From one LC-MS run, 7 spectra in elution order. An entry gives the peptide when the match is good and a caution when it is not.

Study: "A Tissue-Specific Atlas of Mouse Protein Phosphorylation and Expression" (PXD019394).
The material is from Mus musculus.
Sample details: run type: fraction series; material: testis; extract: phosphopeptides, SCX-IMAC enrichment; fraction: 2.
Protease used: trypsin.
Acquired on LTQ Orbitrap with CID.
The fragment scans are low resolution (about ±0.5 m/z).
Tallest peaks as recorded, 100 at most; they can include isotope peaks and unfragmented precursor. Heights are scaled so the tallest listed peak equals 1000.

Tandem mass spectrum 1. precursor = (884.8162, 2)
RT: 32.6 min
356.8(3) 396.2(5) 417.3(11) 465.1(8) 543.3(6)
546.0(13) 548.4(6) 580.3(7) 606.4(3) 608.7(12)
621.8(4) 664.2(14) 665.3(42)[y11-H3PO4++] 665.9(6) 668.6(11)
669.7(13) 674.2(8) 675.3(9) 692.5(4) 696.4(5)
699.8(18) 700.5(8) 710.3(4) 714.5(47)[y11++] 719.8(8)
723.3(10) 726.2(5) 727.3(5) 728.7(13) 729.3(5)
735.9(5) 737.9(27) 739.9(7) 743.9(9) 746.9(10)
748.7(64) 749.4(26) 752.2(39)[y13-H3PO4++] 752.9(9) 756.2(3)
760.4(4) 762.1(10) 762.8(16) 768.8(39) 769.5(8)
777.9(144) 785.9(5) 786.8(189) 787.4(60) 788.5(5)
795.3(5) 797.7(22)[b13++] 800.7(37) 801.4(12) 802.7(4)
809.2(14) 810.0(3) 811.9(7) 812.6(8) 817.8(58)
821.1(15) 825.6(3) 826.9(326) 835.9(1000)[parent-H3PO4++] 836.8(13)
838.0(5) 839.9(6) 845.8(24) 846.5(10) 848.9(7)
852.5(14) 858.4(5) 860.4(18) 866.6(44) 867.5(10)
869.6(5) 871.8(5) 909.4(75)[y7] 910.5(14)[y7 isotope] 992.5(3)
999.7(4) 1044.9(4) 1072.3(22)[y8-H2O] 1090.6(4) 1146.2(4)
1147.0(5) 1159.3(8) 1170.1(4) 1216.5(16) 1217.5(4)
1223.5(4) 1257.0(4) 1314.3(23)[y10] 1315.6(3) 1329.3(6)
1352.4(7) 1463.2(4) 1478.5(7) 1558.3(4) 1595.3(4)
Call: S[Phospho]SSLGS[Phospho]T[Phospho]PHEELER
Assignment confidence: 0.55
Next best: SSS[Phospho]LGS[Phospho]T[Phospho]PHEELER (0.30)
The peaks do not settle the modification site.

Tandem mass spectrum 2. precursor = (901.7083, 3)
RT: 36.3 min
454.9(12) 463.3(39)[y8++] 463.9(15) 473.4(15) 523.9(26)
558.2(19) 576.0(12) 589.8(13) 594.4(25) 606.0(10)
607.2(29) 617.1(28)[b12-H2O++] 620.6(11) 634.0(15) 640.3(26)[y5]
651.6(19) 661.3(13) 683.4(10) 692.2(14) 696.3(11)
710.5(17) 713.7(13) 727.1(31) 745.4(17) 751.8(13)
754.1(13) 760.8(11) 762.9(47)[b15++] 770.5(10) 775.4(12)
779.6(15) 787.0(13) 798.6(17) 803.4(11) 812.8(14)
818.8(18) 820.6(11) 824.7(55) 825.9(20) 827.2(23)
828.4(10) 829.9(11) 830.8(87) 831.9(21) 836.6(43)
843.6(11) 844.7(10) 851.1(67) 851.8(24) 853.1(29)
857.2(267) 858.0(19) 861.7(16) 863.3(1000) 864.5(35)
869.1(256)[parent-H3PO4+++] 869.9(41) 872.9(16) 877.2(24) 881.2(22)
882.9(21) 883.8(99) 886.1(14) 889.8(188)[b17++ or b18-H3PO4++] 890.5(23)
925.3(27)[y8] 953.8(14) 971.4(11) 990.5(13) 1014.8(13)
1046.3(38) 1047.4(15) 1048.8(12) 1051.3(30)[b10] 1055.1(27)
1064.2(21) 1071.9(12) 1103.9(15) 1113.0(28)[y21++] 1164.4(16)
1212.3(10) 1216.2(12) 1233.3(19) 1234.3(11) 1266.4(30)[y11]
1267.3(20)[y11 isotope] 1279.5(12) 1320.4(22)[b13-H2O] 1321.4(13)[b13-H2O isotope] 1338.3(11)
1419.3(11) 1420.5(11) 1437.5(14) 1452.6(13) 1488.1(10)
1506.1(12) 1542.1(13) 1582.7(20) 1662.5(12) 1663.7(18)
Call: LPTS[Phospho]PSGSEDLSSVSSS[Phospho]PTSS[Phospho]PKTK
Assignment confidence: 0.60
Next best: LPTS[Phospho]PSGSEDLSSVSS[Phospho]SPTSS[Phospho]PKTK (0.15); LPTS[Phospho]PSGSEDLSSVS[Phospho]SSPTSS[Phospho]PKTK (0.10)
The peaks do not settle the modification site.

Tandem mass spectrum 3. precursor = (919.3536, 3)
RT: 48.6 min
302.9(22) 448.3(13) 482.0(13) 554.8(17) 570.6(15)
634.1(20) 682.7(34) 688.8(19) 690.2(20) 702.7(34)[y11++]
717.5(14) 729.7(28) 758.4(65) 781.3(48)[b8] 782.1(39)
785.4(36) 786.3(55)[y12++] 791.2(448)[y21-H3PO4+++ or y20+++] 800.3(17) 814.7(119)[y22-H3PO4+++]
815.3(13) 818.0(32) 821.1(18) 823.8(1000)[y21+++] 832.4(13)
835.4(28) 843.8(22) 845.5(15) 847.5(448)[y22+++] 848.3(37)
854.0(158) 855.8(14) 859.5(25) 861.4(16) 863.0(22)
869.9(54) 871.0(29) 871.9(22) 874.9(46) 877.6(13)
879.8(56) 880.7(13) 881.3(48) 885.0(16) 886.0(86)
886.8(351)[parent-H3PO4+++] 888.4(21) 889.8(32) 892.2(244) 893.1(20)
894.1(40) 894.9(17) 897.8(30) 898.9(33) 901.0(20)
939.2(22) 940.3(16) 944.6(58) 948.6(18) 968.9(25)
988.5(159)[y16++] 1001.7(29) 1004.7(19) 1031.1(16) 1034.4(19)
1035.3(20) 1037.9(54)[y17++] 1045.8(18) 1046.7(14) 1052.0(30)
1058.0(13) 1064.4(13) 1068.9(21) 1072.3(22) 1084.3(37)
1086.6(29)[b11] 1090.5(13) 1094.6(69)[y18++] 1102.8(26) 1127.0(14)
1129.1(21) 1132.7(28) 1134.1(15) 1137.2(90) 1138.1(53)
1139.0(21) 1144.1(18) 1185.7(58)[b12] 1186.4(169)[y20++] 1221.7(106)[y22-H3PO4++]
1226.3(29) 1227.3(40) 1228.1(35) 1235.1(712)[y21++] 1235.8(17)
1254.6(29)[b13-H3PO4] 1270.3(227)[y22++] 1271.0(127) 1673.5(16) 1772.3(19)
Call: SEAPPSLVSFAVS[Phospho]S[Phospho]EGT[Phospho]EHGEDQR
Assignment confidence: 0.95
Mass error: -2.3 ppm

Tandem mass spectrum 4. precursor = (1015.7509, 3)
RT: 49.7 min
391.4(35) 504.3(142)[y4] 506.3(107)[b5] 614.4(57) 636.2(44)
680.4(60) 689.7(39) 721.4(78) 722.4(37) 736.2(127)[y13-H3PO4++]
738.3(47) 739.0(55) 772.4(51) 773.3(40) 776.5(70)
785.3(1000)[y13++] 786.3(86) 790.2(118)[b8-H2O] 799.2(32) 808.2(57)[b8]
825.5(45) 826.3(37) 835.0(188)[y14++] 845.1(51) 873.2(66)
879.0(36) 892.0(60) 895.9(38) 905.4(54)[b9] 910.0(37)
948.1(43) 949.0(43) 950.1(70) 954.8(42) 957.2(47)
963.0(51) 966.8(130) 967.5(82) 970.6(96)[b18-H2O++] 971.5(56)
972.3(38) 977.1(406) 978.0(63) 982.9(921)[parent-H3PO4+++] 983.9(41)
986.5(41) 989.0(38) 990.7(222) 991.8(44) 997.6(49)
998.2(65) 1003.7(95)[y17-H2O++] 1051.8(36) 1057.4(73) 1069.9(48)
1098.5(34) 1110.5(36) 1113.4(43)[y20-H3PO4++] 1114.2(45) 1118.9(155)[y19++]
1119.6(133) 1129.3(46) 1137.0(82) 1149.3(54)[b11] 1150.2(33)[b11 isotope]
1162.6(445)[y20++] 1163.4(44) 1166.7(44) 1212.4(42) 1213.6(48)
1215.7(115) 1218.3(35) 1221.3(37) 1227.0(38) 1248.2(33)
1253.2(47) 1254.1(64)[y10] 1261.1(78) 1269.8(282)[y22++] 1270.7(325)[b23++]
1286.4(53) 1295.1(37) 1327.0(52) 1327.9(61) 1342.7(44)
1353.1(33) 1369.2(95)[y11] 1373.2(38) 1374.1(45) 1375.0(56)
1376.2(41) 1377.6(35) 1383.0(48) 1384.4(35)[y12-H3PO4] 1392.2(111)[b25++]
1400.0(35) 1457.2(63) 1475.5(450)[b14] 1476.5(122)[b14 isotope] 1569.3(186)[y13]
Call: GYTALSQSPDENLVSLDS[Phospho]DS[Phospho]DGELESR picked at isotope +1
Assignment confidence: 0.85
Next best: GYTALSQSPDENLVS[Phospho]LDSDS[Phospho]DGELESR picked at isotope +1 (0.05); GYTALSQSPDENLVS[Phospho]LDS[Phospho]DSDGELESR picked at isotope +1 (0.05)
The peaks do not settle the modification site.

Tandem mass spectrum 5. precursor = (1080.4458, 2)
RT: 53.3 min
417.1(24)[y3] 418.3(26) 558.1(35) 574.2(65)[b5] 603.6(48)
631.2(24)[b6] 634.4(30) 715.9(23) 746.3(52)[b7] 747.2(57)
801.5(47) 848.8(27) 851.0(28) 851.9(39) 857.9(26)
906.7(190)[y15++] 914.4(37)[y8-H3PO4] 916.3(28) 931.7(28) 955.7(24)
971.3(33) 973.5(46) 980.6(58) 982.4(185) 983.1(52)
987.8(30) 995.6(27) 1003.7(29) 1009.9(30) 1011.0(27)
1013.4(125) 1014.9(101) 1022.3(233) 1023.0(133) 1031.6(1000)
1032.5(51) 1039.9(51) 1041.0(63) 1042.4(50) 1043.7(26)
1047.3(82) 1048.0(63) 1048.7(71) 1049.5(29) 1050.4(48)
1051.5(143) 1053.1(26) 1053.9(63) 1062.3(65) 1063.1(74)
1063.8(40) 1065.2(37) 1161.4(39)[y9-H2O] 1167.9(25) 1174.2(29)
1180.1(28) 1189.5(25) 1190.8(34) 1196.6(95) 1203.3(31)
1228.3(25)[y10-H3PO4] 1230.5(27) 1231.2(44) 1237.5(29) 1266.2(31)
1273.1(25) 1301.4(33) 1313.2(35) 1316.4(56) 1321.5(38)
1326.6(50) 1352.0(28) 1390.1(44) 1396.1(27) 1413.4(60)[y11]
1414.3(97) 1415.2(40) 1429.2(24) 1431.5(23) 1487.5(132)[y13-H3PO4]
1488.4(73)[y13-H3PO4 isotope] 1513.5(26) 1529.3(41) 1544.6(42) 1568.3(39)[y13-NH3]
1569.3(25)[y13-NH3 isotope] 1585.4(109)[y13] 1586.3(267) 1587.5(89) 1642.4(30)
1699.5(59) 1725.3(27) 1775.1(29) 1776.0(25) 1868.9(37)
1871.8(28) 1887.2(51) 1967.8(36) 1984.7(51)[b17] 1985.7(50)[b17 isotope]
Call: VTFLIGDSM[Oxidation]S[Phospho]PDS[Phospho]DTELR picked at isotope +1
Assignment confidence: 0.50
Next best: VTFLIGDSM[Oxidation]S[Phospho]PDSDT[Phospho]ELR picked at isotope +1 (0.25)
The peaks do not settle the modification site.

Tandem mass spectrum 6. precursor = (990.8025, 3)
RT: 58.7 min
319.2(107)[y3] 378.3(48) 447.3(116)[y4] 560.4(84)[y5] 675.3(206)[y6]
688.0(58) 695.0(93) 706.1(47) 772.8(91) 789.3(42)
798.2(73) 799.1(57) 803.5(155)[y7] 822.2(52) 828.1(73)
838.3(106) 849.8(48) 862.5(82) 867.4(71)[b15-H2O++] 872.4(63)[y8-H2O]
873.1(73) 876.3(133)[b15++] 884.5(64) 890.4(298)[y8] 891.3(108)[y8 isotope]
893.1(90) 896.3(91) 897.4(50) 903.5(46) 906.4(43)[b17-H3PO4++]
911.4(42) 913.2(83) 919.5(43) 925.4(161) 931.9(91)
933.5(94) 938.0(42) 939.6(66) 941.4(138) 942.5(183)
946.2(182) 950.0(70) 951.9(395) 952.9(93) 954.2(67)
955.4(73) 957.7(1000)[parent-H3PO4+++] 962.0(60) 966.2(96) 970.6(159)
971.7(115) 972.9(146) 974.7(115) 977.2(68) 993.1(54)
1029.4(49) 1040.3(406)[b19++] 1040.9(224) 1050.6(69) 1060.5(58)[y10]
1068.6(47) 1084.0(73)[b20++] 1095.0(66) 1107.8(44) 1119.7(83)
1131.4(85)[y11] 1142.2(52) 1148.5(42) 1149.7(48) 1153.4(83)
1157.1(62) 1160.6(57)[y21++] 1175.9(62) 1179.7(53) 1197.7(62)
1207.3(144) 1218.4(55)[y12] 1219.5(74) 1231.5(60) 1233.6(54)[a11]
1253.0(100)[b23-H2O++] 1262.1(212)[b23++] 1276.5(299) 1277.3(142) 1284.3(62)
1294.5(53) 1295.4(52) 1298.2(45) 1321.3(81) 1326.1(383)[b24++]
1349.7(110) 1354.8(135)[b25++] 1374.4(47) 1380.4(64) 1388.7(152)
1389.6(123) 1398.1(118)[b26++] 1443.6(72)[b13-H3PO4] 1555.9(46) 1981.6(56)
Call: LPTPQLS[Phospho]LEDSIS[Phospho]PLSAAVSQDIQGSR picked at isotope +1
Assignment confidence: 0.40
Next best: LPT[Phospho]PQLSLEDSIS[Phospho]PLSAAVSQDIQGSR picked at isotope +1 (0.35); LPTPQLSLEDS[Phospho]IS[Phospho]PLSAAVSQDIQGSR picked at isotope +1 (0.10); LPTPQLSLEDSIS[Phospho]PLS[Phospho]AAVSQDIQGSR picked at isotope +1 (0.10)
The peaks do not settle the modification site.

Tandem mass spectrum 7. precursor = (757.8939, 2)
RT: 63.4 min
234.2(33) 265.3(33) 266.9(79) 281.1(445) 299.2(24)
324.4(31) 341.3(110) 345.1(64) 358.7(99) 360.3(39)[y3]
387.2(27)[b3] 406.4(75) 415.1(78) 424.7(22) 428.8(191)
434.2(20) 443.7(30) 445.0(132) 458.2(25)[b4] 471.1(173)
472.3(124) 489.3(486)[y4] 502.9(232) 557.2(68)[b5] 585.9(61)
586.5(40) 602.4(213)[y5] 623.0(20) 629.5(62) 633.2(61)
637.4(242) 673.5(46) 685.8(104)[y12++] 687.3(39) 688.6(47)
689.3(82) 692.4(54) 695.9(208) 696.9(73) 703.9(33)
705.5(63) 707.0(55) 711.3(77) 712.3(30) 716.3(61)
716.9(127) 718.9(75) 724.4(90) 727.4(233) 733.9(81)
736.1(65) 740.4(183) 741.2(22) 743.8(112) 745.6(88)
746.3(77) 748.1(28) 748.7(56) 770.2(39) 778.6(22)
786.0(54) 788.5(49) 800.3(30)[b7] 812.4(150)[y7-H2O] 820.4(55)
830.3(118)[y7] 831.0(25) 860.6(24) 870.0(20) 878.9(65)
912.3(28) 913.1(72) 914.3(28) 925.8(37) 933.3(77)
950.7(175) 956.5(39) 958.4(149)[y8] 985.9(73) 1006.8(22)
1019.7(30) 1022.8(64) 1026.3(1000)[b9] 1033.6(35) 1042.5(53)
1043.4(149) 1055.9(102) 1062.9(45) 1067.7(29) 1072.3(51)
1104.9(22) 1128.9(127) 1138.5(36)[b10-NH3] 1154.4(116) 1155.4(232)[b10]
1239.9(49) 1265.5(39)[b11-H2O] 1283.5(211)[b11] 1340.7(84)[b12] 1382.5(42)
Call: [Carbamyl]-TLEAVQDLLEQGR
Assignment confidence: 0.90
Mass error: -0.3 ppm